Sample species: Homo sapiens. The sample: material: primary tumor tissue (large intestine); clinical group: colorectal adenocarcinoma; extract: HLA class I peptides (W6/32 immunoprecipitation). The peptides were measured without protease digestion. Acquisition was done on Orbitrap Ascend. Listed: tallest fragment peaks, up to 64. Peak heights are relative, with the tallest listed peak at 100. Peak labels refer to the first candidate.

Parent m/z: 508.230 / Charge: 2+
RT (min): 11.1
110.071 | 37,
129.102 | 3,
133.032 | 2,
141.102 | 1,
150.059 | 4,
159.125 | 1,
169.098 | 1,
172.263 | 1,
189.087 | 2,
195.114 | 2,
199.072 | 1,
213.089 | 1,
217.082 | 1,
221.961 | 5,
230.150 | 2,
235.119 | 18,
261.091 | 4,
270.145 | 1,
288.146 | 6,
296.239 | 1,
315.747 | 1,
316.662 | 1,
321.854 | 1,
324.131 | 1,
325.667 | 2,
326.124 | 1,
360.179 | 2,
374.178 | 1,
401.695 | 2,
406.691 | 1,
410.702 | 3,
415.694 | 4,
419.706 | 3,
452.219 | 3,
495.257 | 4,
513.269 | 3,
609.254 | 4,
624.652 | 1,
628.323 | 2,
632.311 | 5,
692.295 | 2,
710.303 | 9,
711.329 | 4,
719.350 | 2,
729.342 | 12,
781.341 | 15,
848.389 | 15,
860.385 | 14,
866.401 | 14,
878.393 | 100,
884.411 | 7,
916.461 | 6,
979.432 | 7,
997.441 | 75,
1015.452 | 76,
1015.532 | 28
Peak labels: 150.059 -> y1, 609.254 -> y5, 710.303 -> y6, 781.341 -> y7, 878.393 -> y8, 235.119 -> b2, 325.667 -> b6++, 866.401 -> b8, 261.091 -> y2-H2O, 692.295 -> y6-H2O, 860.385 -> y8-H2O, 288.146 -> b3-H2O, 632.311 -> b6-H2O, 316.662 -> b6-H2O++, 719.350 -> b7-H2O, 360.179 -> b7-H2O++, 848.389 -> b8-H2O, 1015.452 -> parent, 141.102 -> internal PA-CO, 169.098 -> internal PA, 189.087 -> internal SE-CO, 199.072 -> internal SE-H2O, 217.082 -> internal SE, 230.150 -> internal TK, 270.145 -> internal PAT, 513.269 -> internal PATKD, 110.071 -> Imm-H
Top candidate: HPATKDSEM
Confidence: almost certain, 99%
Modifications: none
Monoisotopic mass: 1014.4440 Da
Intensity explained: 65%
Backbone bonds with an ion: 6 of 8
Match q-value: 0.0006
Taxon: Homo sapiens
Order taken from the database: K5-D6, S7-E8